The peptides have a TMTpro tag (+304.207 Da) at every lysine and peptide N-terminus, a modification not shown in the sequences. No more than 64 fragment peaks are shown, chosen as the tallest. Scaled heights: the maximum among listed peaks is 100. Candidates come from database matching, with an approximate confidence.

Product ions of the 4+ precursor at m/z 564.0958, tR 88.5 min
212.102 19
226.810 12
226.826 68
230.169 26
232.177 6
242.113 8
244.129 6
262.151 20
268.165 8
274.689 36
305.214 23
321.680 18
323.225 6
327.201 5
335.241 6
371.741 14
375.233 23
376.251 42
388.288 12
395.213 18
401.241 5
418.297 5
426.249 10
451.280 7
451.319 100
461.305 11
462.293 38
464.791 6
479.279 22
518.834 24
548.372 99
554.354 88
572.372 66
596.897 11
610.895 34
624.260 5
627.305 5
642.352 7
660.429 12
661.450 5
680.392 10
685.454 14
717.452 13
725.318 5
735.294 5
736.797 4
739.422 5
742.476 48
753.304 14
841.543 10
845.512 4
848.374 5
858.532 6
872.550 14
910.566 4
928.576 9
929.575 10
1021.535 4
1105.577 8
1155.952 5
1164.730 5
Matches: {"APVLGVSPGLWPNLPK": "99%"}
Mods: only the fixed ones; Formula: C95[13C]14H175N21[15N]4O25; Precursor mass error: -0.0 ppm; Bonds covered: 10 of 15; Protein: Putative secreted protein (Bd0993, Q6MP71); Protein's organism: Bdellovibrio bacteriovorus; Neutral mass: 2252.354 Da
Peak annotations: [(212.102, "PN internal"), (242.113, "SPG internal"), (244.129, "GVS internal"), (268.165, "PGL internal"), (274.689, "y2 2+"), (305.214, "whole tag"), (376.251, "b1"), (451.319, "y1"), (548.372, "y2"), (572.372, "b3"), (661.450, "y3"), (685.454, "b4"), (742.476, "b5"), (841.543, "b6"), (872.550, "y5"), (910.566, "b7-H2O"), (928.576, "b7"), (929.575, "b7 iso1")]

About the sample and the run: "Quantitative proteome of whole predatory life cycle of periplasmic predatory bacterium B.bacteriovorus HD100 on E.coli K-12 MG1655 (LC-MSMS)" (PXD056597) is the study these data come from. The sample is from Bdellovibrio bacteriovorus HD100. Experimental condition: strain: HD100 and K-12 MG1655; material: cell pellet; genotype: wild type; medium: Ca/HEPES buffer. Protease used: trypsin. Spectrometer: Orbitrap Fusion Lumos.